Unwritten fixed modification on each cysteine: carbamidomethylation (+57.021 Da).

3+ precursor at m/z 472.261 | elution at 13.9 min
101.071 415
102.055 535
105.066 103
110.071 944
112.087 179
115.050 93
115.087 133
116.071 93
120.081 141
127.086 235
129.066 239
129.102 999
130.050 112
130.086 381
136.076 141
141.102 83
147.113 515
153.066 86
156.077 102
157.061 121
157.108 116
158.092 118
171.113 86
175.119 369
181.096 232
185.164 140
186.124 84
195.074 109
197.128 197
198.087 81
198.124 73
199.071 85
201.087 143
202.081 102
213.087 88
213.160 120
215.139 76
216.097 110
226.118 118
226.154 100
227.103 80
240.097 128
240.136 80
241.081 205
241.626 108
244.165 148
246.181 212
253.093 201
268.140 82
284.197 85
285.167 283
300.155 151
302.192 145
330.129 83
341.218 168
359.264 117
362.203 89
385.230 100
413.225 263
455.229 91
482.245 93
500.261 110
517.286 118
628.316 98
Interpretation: RQQSQEEAVIVK
Chance of being right: 99%
Molecular formula: C59H103N19O21
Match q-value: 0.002
Measured neutral mass: 1413.761 Da
Order not fixed by the main ion series: R1-Q2, E6-V9
Matched peaks: immonium Q = 101.071, immonium E = 102.055, immonium R-NH3 = 112.087, y1-H2O = 129.102, y1-NH3 = 130.086, y1 = 147.113, b4-H2O^2 = 241.626, y2 = 246.181, b2-NH3 = 268.140, AVI internal = 284.197, b2 = 285.167, EAV internal = 300.155, EEA internal = 330.129, y3 = 359.264, a3 = 385.230, b3 = 413.225, b4-H2O = 482.245, b4 = 500.261, b5 = 628.316

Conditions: Cleavage enzyme: trypsin. Dissociation method: HCD.